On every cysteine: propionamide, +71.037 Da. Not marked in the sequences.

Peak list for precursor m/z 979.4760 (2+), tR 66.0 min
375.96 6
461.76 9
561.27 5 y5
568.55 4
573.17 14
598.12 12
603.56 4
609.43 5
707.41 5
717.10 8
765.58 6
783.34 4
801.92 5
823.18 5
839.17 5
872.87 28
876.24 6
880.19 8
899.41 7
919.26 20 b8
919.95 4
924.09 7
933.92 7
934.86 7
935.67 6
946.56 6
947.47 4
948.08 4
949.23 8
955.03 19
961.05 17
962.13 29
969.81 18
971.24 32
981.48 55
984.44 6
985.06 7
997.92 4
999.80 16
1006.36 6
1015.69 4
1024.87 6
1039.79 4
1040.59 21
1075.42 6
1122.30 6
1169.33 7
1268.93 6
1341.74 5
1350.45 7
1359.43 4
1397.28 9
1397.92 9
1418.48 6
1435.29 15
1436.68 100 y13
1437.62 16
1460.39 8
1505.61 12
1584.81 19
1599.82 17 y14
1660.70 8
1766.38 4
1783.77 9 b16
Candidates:
  KETYPANDTMFVGETVR (confidence 90%)
Formula: C85H132N22O29S
Mass error: +6.3 ppm
Bond coverage: 5 of 16
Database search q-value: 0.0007
From protein: 5,10-methylenetetrahydrofolate reductase (CPZ25_011930, A0A4P9C970)
Residues: 106-122

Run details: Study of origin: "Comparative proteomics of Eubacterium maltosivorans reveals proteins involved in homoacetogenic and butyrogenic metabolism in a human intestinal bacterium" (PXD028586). Organism(s): Eubacterium maltosivorans. The peptides come from proteins digested with trypsin. Instrument: LTQ Orbitrap; fragmentation: CID. Fragments were measured at unit resolution, so match them within 0.5 m/z.